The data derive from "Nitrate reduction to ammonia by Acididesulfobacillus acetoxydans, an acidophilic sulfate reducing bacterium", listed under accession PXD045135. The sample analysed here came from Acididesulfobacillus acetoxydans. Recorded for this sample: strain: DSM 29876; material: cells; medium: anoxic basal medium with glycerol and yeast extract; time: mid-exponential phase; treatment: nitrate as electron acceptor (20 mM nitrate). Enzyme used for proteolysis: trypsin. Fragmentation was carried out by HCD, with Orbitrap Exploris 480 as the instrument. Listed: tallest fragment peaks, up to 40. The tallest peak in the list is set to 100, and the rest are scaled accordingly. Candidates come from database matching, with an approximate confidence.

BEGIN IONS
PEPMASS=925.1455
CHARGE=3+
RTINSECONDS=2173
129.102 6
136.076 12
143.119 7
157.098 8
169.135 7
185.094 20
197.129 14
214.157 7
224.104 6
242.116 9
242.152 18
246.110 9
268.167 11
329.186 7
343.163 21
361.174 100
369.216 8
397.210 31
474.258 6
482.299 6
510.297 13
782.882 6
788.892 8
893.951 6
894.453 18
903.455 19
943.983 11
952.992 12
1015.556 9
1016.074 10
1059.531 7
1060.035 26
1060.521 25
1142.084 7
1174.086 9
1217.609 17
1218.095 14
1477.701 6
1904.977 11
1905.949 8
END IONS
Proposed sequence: QLSPDAGTRPNIYYIDVPVAEIPSGT
P(correct): 0.60
Next best: none
Precursor neutral mass: 2772.415 Da
Peaks accounted for: 361.17 y4, 474.26 y5 +I, 242.15 b2 +QL, 329.19 b3 +S, 788.89 b14^2, 246.11 y3-18, 343.16 y4-18, 893.95 b16-18^2, 894.45 b16-17^2, 943.98 b17-17^2, 1142.08 b21-17^2, 214.16 a2, 224.10 internal PSG-18, 242.12 internal PSG, 268.17 internal PVA, 397.21 internal PVAE, 510.30 internal PVAEI, 136.08 immonium Y